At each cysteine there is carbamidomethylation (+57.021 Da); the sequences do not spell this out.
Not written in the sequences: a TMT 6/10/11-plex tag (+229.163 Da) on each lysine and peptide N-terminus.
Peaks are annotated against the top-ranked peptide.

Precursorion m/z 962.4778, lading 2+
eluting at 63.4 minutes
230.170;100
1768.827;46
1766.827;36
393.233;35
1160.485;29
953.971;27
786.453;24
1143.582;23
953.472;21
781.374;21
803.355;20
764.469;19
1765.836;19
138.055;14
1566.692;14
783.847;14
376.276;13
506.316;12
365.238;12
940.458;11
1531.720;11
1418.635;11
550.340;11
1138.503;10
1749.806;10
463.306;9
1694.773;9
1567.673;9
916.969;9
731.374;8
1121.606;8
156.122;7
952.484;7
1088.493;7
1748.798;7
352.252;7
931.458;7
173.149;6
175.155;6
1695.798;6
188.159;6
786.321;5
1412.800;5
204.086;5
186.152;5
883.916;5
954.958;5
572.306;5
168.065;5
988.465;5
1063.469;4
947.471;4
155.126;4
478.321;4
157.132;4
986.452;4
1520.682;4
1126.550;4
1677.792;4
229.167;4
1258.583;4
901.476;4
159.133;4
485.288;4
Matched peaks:
- y1, 376.276
- y2, 463.306
- y3, 550.340
- y5, 764.469
- y6, 901.476
- y8, 1143.582
- y10, 1418.635
- y11, 1531.720
- b1, 393.233
- b2, 506.316
- b4, 781.374
- b7, 1160.485
- y8-17, 1126.550
- a1, 365.238
- a2, 478.321
- precursor-18(2+), 953.472
- precursor-17(2+), 953.971
- whole tag, 230.170
Suggested sequence: YICDNQDTISSK and a sodium ion in place of a proton (+21.982 Da), position not fixed by the fragments, 90%
Protein: Albumin (ALB, P02769); Taxon: Bos taurus; Neutral mass: 1922.941 Da

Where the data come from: Sampled organism(s): Bos taurus. Sample details: material: serum; time: 12-24 h after calving; mixed groups: retained placenta and physiologic puerperium samples plus pooled internal standard. Protease: trypsin. The spectra were recorded on Q Exactive.